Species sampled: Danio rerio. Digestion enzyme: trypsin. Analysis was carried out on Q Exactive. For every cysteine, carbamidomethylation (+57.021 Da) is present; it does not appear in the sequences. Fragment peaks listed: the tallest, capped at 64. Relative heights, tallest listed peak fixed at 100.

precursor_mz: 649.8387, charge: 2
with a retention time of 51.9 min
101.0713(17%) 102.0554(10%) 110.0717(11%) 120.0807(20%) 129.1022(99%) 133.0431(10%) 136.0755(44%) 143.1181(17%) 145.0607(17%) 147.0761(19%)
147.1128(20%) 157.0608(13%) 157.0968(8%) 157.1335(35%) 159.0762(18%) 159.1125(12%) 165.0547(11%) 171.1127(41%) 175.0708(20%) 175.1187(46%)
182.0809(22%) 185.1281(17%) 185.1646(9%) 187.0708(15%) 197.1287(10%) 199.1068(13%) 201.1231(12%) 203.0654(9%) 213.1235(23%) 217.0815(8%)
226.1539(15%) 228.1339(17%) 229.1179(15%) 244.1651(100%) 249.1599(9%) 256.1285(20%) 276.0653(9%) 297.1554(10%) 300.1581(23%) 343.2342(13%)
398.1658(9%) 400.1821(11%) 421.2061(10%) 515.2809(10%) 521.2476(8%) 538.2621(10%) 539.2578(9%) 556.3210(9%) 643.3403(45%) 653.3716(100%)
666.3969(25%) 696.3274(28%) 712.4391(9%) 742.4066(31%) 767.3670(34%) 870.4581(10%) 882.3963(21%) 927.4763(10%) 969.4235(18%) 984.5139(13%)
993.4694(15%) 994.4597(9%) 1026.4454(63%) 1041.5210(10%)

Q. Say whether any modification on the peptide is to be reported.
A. Negative.

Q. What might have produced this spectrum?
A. LGSGGGGAVGAGDVPK, probability 0.99

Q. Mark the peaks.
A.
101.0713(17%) [?] 102.0554(10%) [?] 110.0717(11%) [?] 120.0807(20%) [?] 129.1022(99%) [y1-H2O] 133.0431(10%) [?] 136.0755(44%) [?] 143.1181(17%) [a2] 145.0607(17%) [?] 147.0761(19%) [?]
147.1128(20%) [y1] 157.0608(13%) [?] 157.0968(8%) [?] 157.1335(35%) [?] 159.0762(18%) [?] 159.1125(12%) [?] 165.0547(11%) [?] 171.1127(41%) [b2] 175.0708(20%) [?] 175.1187(46%) [?]
182.0809(22%) [?] 185.1281(17%) [?] 185.1646(9%) [?] 187.0708(15%) [?] 197.1287(10%) [?] 199.1068(13%) [?] 201.1231(12%) [?] 203.0654(9%) [?] 213.1235(23%) [?] 217.0815(8%) [?]
226.1539(15%) [y2-H2O] 228.1339(17%) [int(GAV)] 229.1179(15%) [?] 244.1651(100%) [y2] 249.1599(9%) [?] 256.1285(20%) [?] 276.0653(9%) [?] 297.1554(10%) [b4-H2O] 300.1581(23%) [?] 343.2342(13%) [y3]
398.1658(9%) [?] 400.1821(11%) [?] 421.2061(10%) [?] 515.2809(10%) [y5] 521.2476(8%) [?] 538.2621(10%) [?] 539.2578(9%) [b8-H2O] 556.3210(9%) [?] 643.3403(45%) [y7] 653.3716(100%) [?]
666.3969(25%) [?] 696.3274(28%) [?] 712.4391(9%) [?] 742.4066(31%) [y8] 767.3670(34%) [?] 870.4581(10%) [y10] 882.3963(21%) [?] 927.4763(10%) [y11] 969.4235(18%) [?] 984.5139(13%) [y12]
993.4694(15%) [?] 994.4597(9%) [?] 1026.4454(63%) [?] 1041.5210(10%) [y13]
Probably mixed in: SSVGSDAGTFTDR/2 at m/z 650.29, with b2 175.07, y1 175.12, y4 538.26, y6 696.33, y7 767.37, y8 882.40, y9 969.42, y10 1026.45